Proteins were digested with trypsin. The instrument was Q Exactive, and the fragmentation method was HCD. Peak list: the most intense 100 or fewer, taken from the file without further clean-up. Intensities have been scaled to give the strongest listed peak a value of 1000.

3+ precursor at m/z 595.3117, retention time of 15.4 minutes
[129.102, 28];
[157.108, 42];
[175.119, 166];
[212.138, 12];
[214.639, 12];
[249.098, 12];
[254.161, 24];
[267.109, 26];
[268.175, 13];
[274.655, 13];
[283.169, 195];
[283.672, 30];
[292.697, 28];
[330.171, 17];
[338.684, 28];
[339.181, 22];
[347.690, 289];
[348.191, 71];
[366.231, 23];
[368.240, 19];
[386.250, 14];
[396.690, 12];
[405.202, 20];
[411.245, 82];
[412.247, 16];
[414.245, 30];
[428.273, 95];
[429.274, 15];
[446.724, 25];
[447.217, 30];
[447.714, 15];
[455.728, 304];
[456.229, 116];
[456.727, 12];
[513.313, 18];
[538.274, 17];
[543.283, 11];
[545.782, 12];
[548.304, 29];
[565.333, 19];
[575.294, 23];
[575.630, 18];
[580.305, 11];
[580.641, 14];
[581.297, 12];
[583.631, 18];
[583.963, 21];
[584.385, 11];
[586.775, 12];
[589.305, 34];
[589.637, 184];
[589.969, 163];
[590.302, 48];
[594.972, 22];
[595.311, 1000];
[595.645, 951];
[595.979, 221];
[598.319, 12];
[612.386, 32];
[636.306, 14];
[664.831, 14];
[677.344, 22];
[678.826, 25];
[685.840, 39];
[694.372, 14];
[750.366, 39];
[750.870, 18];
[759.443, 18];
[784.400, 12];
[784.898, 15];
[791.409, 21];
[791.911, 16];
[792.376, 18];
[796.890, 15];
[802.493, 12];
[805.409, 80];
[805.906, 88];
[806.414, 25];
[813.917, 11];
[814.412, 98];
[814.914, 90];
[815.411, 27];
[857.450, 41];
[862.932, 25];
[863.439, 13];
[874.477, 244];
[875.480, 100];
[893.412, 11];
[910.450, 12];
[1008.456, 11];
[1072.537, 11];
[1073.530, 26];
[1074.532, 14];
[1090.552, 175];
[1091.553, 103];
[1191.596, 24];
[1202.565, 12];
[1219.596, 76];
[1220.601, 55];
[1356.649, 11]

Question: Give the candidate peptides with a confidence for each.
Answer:
1) RKEVVFDTDEHPRR (0.99)

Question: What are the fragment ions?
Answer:
175.119: y(1) +R
428.273: y(3) +PR
214.639: y(3)(2+)
565.333: y(4) +H
283.169: y(4)(2+)
694.372: y(5) +E
347.690: y(5)(2+)
405.202: y(6)(2+) +D
910.450: y(7) +T
455.728: y(7)(2+)
586.775: y(9)(2+) +FD
636.306: y(10)(2+) +V
685.840: y(11)(2+) +V
750.366: y(12)(2+) +E
814.412: y(13)(2+) +K
414.245: b(3) +RKE
513.313: b(4) +V
612.386: b(5) +V
759.443: b(6) +F
874.477: b(7) +D
1090.552: b(9) +TD
545.782: b(9)(2+)
1219.596: b(10) +E
1356.649: b(11) +H
678.826: b(11)(2+)
805.409: b(13)(2+) +PR
157.108: y(1)-18
411.245: y(3)-17
548.304: y(4)-17
274.655: y(4)-17(2+)
677.344: y(5)-17
338.684: y(5)-18(2+)
339.181: y(5)-17(2+)
792.376: y(6)-17
396.690: y(6)-17(2+)
893.412: y(7)-17
446.724: y(7)-18(2+)
447.217: y(7)-17(2+)
1008.456: y(8)-17
805.906: y(13)-17(2+)
268.175: b(2)-17
857.450: b(7)-17
1072.537: b(9)-18
1073.530: b(9)-17
1202.565: b(10)-17
796.890: b(13)-17(2+)
386.250: a(3)
584.385: a(5)
1191.596: a(10)
589.305: precursor-18(3+)
589.637: precursor-17(3+)
595.311: precursor(3+)
249.098: int EH-18
254.161: int PR
267.109: int EH
283.672: y(4)(2+) 13C
348.191: y(5)(2+) 13C
412.247: y(3)-17 13C
429.274: y(3) 13C
456.229: y(7)(2+) 13C
456.727: y(7)(2+) 13C2
589.969: precursor-17(3+) 13C
590.302: precursor-17(3+) 13C2
595.645: precursor(3+) 13C
595.979: precursor(3+) 13C2
750.870: y(12)(2+) 13C
806.414: y(13)-17(2+) 13C
814.914: y(13)(2+) 13C
815.411: y(13)(2+) 13C2
875.480: b(7) 13C
1074.532: b(9)-17 13C
1091.553: b(9) 13C
1220.601: b(10) 13C